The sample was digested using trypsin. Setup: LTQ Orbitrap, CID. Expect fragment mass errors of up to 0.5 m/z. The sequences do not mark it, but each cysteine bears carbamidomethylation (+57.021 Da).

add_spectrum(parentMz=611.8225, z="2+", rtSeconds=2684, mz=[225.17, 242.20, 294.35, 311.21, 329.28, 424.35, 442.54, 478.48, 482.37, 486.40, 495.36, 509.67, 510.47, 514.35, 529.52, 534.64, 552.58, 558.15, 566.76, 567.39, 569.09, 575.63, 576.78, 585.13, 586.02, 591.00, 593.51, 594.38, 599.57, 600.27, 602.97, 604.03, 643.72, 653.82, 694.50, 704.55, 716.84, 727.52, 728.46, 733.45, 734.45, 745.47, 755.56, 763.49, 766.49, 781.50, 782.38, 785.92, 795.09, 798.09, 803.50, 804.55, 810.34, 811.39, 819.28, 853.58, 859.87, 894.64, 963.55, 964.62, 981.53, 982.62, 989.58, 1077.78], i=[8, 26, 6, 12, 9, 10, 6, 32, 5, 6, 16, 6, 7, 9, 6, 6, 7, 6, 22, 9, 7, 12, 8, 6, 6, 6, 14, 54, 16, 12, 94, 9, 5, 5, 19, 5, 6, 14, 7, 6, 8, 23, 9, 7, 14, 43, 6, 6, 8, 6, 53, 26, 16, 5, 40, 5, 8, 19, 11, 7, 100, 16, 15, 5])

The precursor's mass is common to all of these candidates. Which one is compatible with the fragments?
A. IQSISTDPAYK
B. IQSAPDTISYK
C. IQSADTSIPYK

Option A: IQSISTDPAYK.

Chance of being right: 99%
Ion assignments:
ion	m/z
y4	478.48
y5	593.51
y6	694.50
y7	781.50
y8	894.64
y9	981.53
b2	242.20
b3	329.28
b4	442.54
b5	529.52
b7	745.47
y7-H2O	763.49
y9-H2O	963.55
b2-NH3	225.17
b3-H2O	311.21
b4-H2O	424.35
b7-H2O	727.52
precursor-H2O++	602.97
y7 isotope	782.38
y9 isotope	982.62